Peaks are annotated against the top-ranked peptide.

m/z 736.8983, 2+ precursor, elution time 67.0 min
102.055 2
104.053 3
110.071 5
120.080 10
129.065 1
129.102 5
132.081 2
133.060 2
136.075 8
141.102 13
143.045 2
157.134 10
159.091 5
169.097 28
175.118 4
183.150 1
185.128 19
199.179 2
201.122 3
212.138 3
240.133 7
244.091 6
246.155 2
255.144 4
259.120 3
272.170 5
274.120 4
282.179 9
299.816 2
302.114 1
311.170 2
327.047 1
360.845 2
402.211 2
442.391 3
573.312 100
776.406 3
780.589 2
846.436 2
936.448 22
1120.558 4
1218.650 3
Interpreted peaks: [(175.12, "y1"), (272.17, "y2"), (573.31, "y5"), (936.45, "y8"), (185.13, "b2"), (255.14, "y2-NH3"), (402.21, "y3-NH3"), (157.13, "a2"), (141.10, "int AP-CO"), (169.10, "int AP"), (240.13, "int AAP"), (282.18, "int PAI"), (311.17, "int AAPA"), (120.08, "imm F")]
Suggested sequence: LAAPAIFTDPGFPR [0.90]
Modifications: none | Theoretical neutral mass: 1471.7823 Da | Precursor error: -0.2 ppm | Bond coverage: 5 of 13 | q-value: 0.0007

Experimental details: Proteolytic enzyme: trypsin. The mass spectrometer used for acquisition was Q Exactive.